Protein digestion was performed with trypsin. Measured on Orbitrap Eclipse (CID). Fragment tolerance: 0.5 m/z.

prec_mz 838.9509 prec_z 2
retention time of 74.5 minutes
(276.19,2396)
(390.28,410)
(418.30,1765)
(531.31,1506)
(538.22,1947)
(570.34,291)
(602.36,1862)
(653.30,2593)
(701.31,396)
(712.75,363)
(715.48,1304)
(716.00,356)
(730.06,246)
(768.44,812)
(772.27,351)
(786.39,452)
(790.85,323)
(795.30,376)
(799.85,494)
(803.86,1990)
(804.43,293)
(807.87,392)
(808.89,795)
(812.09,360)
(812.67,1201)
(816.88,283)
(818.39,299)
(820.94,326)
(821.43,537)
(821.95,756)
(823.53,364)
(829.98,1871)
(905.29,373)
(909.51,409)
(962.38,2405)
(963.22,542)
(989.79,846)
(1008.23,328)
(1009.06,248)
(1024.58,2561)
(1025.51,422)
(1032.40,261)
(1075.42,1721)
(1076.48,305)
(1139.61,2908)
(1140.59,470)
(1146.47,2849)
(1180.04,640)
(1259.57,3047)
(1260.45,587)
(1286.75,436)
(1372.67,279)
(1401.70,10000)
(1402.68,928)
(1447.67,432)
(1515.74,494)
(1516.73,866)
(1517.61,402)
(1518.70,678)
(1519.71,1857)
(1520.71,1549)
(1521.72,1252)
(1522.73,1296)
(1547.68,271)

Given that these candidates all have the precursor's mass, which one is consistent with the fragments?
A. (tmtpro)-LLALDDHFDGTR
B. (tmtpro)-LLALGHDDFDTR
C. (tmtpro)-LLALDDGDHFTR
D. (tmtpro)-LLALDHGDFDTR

Option B: (tmtpro)-LLALGHDDFDTR. b and y ions matched: 12 for A, 21 for B, 12 for C and 17 for D.

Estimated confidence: secure
Ion assignments: 276.19 y2 | 390.28 a1 | 418.30 b1 | 531.31 b2 | 538.22 y4 | 570.34 b8(2+) | 602.36 b3 | 653.30 y5 | 715.48 b4 | 768.44 y6 | 829.98 parent-H2O(2+) | 905.29 y7 | 909.51 b6 | 962.38 y8 | 963.22 y8 iso1 | 1024.58 b7 | 1025.51 b7 iso1 | 1075.42 y9 | 1076.48 y9 iso1 | 1139.61 b8 | 1140.59 b8 iso1 | 1146.47 y10 | 1259.57 y11 | 1260.45 y11 iso1 | 1286.75 b9 | 1401.70 b10 | 1402.68 b10 iso1